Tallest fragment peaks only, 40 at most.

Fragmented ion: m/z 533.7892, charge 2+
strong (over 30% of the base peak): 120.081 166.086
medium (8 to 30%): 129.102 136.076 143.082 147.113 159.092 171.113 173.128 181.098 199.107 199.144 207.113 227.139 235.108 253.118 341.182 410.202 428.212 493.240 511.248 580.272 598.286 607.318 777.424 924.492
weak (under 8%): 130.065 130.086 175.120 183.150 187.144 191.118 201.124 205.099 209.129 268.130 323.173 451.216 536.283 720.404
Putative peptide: AAFGLANAGFK [confident, 99%]
Elemental formula: C50H75N13O13
Calculated monoisotopic mass: 1065.5607 Da
Mass error: +2.9 ppm
Share of listed intensity explained: 38%
Cleavages seen: 6 of 10
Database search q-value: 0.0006
Ions assigned:
120.081	immonium F
129.102	y1-H2O
130.086	y1-NH3
143.082	b2
147.113	y1
536.283	y5
607.318	y6
720.404	y7
777.424	y8
924.492	y9

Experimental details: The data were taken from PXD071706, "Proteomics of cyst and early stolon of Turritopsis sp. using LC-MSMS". Recorded for this sample: organism: Turritopsis sp; material: cyst; treatment: mechanical injury. The peptides result from digestion with trypsin. Fragmentation was carried out by HCD, with LTQ Orbitrap as the instrument.